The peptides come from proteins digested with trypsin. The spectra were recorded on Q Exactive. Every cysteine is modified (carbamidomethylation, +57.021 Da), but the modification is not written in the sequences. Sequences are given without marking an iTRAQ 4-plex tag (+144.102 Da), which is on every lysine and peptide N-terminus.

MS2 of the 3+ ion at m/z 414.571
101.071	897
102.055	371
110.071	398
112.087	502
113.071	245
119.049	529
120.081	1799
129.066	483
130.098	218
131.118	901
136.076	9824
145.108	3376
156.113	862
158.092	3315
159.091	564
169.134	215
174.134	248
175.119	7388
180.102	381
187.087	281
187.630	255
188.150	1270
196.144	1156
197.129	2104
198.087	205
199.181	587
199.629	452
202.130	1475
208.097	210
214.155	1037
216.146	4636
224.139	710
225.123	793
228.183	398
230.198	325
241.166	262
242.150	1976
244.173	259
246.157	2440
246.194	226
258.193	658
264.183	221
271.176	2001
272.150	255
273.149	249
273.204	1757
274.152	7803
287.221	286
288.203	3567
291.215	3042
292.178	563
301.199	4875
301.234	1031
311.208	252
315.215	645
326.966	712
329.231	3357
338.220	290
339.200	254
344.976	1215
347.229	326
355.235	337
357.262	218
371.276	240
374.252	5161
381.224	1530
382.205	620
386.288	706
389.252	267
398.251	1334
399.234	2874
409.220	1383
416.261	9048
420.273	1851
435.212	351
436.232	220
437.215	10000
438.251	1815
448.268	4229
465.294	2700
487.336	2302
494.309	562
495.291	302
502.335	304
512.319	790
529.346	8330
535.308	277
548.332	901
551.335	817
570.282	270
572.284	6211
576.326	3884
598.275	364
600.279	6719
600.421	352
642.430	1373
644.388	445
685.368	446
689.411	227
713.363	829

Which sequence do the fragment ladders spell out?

The precursor's neutral mass is 1240.691 Da, given m/z 414.571 and charge 3+.

y series, C-terminal residue first, counted from water plus a proton (19.018):
y1 175.119: +156.101 = R
y2 288.203: +113.084 = L/I
y3 416.261: +128.058 = Q
y4 529.346: +113.085 = L/I
y5 642.430: +113.084 = L/I
How far from the last y ion to MH+? 599.27 = an unresolved gap

Reading from the N-terminal end, the b series starts at a proton (1.007):
b1 274.152: +273.145 = E with the terminal +144.10
b2 437.215: +163.063 = Y
b3 600.279: +163.064 = Y
b4 713.363: +113.084 = L/I

The peptide comes out as EYYLLQLR, calculated mass 1240.694 Da. Note that the steps do not separate L from I.

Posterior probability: 99%
Fragment matches:
m/z 101.071: imm(Q)
m/z 102.055: imm(E)
m/z 112.087: imm(R-NH3)
m/z 136.076: imm(Y)
m/z 145.108: intact tag
m/z 158.092: y1-NH3
m/z 175.119: y1
m/z 214.155: int. LQ-CO
m/z 242.150: int. LQ
m/z 246.157: a1
m/z 271.176: y2-NH3
m/z 274.152: b1
m/z 288.203: y2
m/z 355.235: int. LLQ
m/z 398.251: y3-H2O
m/z 399.234: y3-NH3
m/z 409.220: a2
m/z 416.261: y3
m/z 437.215: b2
m/z 512.319: y4-NH3
m/z 529.346: y4
m/z 572.284: a3
m/z 600.279: b3
m/z 642.430: y5
m/z 685.368: a4
m/z 713.363: b4